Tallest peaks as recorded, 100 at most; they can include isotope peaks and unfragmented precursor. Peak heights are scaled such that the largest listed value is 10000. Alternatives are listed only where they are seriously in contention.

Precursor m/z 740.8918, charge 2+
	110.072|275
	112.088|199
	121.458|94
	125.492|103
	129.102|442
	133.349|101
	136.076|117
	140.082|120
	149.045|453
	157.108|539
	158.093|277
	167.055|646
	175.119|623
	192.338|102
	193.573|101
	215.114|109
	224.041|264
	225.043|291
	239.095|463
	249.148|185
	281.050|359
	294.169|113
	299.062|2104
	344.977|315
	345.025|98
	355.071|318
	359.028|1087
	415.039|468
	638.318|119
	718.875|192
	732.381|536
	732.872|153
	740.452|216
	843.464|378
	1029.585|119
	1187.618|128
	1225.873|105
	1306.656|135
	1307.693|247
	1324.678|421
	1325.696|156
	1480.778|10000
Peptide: RHGTWPTASAALGR
Chance of being right: 0.90
Matched intensity: 60%
Bond coverage: 4 of 13
Measured neutral mass: 1479.769 Da
Stretches of unproven order: G3-W5, P6-G13
Ion assignments: 110.07 imm H; 112.09 imm R-17; 157.11 y1-18; 158.09 y1-17; 175.12 y1; 215.11 y2-17; 294.17 b2; 638.32 b5; 732.38 precursor-17^2; 843.46 y9; 1187.62 y12; 1306.66 b13; 1324.68 y13; 1480.78 precursor

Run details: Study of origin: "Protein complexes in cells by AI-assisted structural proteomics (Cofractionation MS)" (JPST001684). The sample derives from Bacillus subtilis subsp. subtilis str. 168. Sample conditions: strain: 168. The digesting enzyme was trypsin. For these measurements the instrument was Q Exactive.